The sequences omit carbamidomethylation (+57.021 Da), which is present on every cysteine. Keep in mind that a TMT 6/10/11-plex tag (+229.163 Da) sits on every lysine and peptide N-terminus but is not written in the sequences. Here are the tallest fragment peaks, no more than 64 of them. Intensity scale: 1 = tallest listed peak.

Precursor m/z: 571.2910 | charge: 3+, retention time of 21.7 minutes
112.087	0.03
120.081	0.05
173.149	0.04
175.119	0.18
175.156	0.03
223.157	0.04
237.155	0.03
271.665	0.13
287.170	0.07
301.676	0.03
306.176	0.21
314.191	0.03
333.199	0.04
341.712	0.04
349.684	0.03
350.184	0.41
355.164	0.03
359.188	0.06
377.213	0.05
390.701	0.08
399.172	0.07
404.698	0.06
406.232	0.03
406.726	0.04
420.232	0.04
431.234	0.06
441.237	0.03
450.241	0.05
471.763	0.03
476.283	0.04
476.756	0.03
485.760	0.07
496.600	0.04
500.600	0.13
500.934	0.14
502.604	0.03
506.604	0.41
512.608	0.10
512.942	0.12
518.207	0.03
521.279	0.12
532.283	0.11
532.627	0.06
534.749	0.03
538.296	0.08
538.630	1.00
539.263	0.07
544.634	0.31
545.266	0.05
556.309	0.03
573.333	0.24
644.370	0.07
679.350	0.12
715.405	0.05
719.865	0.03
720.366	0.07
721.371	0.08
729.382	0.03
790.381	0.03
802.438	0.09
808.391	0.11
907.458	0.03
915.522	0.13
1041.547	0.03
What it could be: {"S[+79.9663]REDLSAAPVTTR": "firm"}
PTMs: phosphorylation on S1 | Molecular formula: C65[13C]4H120N20[15N]O27P | Calculated mass: 1710.8505 Da | Precursor mass error: +0.4 ppm | Intensity explained: 46% | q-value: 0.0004 | Protein's organism: Danio rerio | Neutral mass: 1710.851 Da | Order not shown by the fragments: S1-D4
Fragment annotation:
- Imm-R-NH3, 112.09
- y1, 175.12
- y5²⁺, 287.17
- b4-H3PO4²⁺, 350.18
- y3, 377.21
- b4²⁺, 399.17
- b5-H3PO4²⁺, 406.73
- b6-H3PO4²⁺, 450.24
- y4, 476.28
- b7-H3PO4²⁺, 485.76
- b8-H3PO4²⁺, 521.28
- b7²⁺, 534.75
- precursor-H3PO4³⁺, 538.63
- y5-NH3, 556.31
- y5, 573.33
- y6, 644.37
- y7, 715.41
- y8, 802.44
- y9, 915.52
- b8-H3PO4, 1041.55

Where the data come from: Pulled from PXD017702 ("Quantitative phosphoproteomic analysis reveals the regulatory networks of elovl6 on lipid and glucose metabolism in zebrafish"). The sample material stems from Danio rerio. The sample: material: liver; extract: IMAC phosphopeptide enrichment; tmt mix: wild type and elovl6 knockout livers. The protein sample was treated with trypsin for digestion. Instrument and fragmentation method: Q Exactive Plus, HCD.